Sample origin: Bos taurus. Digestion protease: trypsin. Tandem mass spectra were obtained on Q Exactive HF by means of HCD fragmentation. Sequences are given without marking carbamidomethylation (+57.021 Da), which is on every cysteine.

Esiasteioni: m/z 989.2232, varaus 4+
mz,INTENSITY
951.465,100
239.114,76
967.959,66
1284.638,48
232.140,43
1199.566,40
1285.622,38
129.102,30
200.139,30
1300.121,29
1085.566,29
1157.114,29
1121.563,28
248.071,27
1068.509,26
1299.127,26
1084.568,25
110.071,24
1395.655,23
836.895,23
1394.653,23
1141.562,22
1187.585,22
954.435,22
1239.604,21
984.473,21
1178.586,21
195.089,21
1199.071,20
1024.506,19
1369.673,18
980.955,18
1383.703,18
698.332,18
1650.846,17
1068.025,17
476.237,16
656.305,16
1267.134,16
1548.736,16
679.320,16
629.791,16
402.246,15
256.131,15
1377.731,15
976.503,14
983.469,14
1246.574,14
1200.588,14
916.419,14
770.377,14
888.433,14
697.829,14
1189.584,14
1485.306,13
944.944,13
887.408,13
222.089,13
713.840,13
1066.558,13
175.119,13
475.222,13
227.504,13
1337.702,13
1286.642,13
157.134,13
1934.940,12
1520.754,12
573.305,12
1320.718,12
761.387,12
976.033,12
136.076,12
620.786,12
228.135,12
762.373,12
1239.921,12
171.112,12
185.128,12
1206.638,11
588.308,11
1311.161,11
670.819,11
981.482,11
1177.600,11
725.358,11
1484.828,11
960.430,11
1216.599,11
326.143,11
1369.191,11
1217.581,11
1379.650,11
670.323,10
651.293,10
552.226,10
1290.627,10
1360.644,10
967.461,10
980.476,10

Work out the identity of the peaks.
y_1 (175.119) | y_3 (402.246) | y_5 (588.308) | y_6 (725.358) | y_8 (951.465) | y_8++ (476.237) | y_10 (1121.563) | y_11 (1284.638) | y_12 (1383.703) | y_13 (1520.754) | y_17 (1934.940) | y_17++ (967.959) | y_18++ (1024.506) | y_19++ (1068.025) | y_20++ (1141.562) | y_20+++ (761.387) | y_21++ (1199.071) | y_23++ (1299.127) | b_2 (239.114) | b_3 (326.143) | b_6 (656.305) | b_8 (916.419) | b_12++ (629.791) | b_13++ (679.320) | b_16++ (836.895) | b_23++ (1217.581) | y_23-NH3++ (1290.627) | b_12-H2O++ (620.786) | b_13-H2O++ (670.323) | b_13-NH3++ (670.819) | b_14-H2O++ (713.840) | b_15-H2O++ (770.377) | b_18-H2O++ (944.944) | internal GI (171.112) | internal NL-CO (200.139) | internal NL (228.135) | internal GPT (256.131) | internal PGMEH (552.226) | internal PGMEHV (651.293) | immonium H (110.071) | immonium Y (136.076) | y_21++ isotope (1199.566)

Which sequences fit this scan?
THSDSKPYGPTSVSLDFSLPGMEHVYGIPEHADNLR
Confidence in the match: secure

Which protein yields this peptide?
Neutral alpha-glucosidase AB (GANAB, F1N6Y1), residues 254 to 289.

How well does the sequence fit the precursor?
Theoretical m/z 989.2245; mass error -1.3 ppm.

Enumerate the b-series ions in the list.
b2, b3, b6, b8, b12, b13, b16 and b23.

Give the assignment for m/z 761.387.
m/z 761.387 is assigned as y_20+++, that is, the last 20 residues (FSLPGMEHVYGIPEHADNLR), charge 3+.